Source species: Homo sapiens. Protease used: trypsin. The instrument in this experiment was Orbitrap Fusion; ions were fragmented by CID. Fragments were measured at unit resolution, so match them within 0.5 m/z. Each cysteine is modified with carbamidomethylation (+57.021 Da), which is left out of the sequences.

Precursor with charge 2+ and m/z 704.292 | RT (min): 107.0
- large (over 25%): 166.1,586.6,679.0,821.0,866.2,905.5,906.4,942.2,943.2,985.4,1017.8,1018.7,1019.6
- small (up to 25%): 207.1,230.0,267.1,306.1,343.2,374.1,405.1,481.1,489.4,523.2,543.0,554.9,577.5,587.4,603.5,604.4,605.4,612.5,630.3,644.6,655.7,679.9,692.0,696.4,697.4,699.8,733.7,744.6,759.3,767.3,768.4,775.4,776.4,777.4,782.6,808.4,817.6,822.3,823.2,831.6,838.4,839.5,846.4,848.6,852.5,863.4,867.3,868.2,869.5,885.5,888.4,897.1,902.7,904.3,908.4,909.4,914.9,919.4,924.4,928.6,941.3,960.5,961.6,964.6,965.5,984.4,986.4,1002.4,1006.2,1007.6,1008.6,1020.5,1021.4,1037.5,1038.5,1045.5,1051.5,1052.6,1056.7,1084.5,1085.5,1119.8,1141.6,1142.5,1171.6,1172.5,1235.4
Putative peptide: FAPEM[+15.9949]DDYVGTF
Confidence in the match: 45%
Other possibilities: none
Observed mass: 1406.569 Da
Peak labels: 166.1 is y1; 267.1 is y2; 586.6 is y5; 985.4 is b8; 1084.5 is b9; 1141.6 is b10; 587.4 is y5 M+1; 986.4 is b8 M+1